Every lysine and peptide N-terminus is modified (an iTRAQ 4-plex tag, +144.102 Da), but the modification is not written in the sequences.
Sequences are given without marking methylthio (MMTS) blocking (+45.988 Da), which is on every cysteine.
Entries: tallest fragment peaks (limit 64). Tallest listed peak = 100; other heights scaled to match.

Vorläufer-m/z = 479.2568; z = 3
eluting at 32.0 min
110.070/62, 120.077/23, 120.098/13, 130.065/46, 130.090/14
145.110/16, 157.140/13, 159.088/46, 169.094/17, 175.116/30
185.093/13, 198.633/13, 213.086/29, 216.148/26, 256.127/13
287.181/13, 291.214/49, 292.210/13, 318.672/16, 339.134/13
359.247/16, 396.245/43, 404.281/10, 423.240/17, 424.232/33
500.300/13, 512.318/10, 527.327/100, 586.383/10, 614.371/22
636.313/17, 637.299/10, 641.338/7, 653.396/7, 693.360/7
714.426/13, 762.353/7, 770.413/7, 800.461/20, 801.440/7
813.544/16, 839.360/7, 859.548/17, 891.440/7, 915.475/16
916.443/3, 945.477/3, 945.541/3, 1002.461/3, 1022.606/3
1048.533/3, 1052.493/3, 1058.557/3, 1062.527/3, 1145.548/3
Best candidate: AAHPDWSPAAIR (prob. 99%)
Mass error: -0.3 ppm | Bond coverage: 8 of 11 | Residues whose order the peaks leave open: H3-P4, P8-A9, A10-I11
Annotated peaks: y1 at 175.116; y3 at 359.247; y5 at 527.327; y6 at 614.371; y8 at 915.475; b1 at 216.148; b2 at 287.181; b5 at 636.313; b7-H2O at 891.440; a3 at 396.245; SPA internal at 256.127; immonium H at 110.070; intact tag at 145.110

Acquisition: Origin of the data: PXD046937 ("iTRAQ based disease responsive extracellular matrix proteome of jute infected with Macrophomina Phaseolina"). The biological source of the sample is Corchorus olitorius. The sample: run type: fraction series; material: seedling extracellular matrix; extract: CaCl2-extracted cell wall proteins; itraq mix: uninfected control (114), Macrophomina phaseolina infected 24 h (115), 48 h (116), 96 h (117); fraction: SCX fraction 3. Digestion protease: trypsin. Acquisition instrument: TripleTOF 6600.